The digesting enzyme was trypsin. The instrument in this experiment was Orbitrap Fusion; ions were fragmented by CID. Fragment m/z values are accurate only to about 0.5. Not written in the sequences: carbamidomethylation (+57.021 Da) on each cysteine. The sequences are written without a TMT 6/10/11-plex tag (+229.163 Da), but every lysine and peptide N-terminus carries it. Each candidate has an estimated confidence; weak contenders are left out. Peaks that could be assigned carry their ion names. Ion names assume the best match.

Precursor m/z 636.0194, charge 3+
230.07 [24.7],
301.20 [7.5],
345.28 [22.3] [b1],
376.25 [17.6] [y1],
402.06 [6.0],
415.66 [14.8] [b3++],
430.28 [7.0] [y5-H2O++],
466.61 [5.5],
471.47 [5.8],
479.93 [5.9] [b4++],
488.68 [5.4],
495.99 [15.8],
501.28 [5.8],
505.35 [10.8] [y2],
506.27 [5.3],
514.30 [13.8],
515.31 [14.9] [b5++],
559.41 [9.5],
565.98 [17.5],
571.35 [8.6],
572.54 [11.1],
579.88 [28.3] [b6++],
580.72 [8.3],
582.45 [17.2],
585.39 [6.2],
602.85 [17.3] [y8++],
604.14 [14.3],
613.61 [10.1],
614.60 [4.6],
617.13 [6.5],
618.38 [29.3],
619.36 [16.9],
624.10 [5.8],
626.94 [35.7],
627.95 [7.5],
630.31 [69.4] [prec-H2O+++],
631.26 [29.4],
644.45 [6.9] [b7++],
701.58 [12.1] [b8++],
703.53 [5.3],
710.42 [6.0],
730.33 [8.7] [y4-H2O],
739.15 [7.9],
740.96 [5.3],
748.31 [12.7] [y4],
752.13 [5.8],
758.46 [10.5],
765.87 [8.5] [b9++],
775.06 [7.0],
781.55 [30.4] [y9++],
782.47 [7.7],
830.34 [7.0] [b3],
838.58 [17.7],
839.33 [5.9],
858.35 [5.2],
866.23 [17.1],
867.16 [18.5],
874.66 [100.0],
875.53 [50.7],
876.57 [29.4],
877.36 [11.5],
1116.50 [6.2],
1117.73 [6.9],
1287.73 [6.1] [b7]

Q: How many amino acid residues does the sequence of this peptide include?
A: It contains 10 residues.

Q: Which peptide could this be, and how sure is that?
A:
#1 DKQQAEENEK, 0.99

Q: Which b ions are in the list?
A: b1, b3, b4, b5, b6, b7, b8 and b9.